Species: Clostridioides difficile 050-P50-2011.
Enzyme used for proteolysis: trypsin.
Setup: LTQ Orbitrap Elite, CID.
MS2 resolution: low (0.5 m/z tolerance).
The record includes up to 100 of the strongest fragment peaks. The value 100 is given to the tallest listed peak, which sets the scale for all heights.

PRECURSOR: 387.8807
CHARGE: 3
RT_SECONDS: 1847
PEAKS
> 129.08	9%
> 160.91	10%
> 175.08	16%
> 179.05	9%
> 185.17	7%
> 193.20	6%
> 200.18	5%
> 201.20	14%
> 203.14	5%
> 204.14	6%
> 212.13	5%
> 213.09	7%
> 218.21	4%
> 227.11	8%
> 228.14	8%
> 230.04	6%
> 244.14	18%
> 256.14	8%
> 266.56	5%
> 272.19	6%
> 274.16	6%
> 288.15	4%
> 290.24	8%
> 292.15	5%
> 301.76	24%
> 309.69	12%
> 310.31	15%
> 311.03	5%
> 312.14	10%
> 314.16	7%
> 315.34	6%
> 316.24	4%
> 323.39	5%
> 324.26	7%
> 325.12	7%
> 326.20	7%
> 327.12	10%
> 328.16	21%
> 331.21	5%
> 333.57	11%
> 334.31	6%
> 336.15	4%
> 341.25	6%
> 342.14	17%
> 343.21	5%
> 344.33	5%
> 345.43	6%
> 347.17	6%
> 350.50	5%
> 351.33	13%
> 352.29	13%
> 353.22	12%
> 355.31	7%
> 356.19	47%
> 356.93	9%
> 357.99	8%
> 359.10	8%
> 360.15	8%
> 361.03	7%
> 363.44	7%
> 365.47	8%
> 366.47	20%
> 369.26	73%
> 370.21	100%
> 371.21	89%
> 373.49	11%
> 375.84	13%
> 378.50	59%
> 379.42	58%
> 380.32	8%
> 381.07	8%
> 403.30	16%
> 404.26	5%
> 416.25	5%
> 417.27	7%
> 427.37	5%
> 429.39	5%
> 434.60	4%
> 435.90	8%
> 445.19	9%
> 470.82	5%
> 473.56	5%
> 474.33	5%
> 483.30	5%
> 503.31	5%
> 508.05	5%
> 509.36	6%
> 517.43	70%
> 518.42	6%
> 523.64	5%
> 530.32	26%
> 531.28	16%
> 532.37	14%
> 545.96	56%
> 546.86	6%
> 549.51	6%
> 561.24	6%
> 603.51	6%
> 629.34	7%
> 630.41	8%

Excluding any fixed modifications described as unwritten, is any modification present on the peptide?
No.

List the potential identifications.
{"AGYKPIEEVR": 0.99}

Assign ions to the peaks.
{"129.08": "b2", "175.08": "y1", "292.15": "b3", "403.30": "y3", "404.26": "y3 M+1", "445.19": "b8++", "517.43": "y8++ or b5", "545.96": "y9++", "630.41": "b6"}